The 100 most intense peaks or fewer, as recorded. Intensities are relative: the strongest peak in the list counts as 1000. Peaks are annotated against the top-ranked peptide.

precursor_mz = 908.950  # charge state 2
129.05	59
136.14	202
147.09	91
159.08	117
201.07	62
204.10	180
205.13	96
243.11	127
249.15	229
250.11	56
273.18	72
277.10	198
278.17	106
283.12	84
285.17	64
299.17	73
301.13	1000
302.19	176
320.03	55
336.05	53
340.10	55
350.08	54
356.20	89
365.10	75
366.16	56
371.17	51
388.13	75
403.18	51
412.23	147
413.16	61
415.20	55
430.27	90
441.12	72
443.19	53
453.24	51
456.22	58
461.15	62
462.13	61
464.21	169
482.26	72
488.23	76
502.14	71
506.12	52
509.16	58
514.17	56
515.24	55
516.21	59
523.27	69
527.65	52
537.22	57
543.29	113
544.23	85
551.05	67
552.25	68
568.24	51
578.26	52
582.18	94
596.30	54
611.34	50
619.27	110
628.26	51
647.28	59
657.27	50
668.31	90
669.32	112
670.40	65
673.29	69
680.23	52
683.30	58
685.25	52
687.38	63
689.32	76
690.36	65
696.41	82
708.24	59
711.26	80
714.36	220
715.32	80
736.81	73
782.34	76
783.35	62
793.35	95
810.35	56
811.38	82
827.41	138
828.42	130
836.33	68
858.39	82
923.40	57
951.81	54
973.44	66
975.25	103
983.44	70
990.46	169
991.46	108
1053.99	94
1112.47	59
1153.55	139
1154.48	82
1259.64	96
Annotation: 147.09 y1 +K | 204.10 y2 +G | 301.13 y3 +P | 430.27 y4 +E | 543.29 y5 +L | 657.27 y6 +N | 714.36 y7 +G | 990.46 y9 +YL | 1153.55 y10 +Y | 277.10 b2 +IY | 129.05 y1-H2O | 283.12 y3-H2O | 412.23 y4-H2O | 696.41 y7-H2O | 461.15 b4-NH3 | 647.28 b5-NH3 | 810.35 b6-NH3 | 249.15 a2 | 827.41 y8 or b6 | 136.14 imm Y | 159.08 imm W | 715.32 y7+i | 991.46 y9+i | 1154.48 y10+i
Ranking:
  IYSNWYYLGNLEPGK, probability 99%
Molecular formula: C87H121N19O24
Theoretical neutral mass: 1815.8832 Da
Bonds covered: 10 of 14
From protein: Uncharacterized protein (Tery_4360, Q10WM2)
Protein positions: 113-127
Residues whose order the peaks leave open: I1-Y2, S3-W5, Y7-L8

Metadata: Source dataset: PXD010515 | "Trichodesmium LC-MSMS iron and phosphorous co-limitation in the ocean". The sample material stems from Trichodesmium erythraeum IMS101. The sample: strain: IMS101. Protein cleavage by trypsin. Source instrument: Orbitrap Fusion. Fragments were measured at unit resolution, so match them within 0.5 m/z.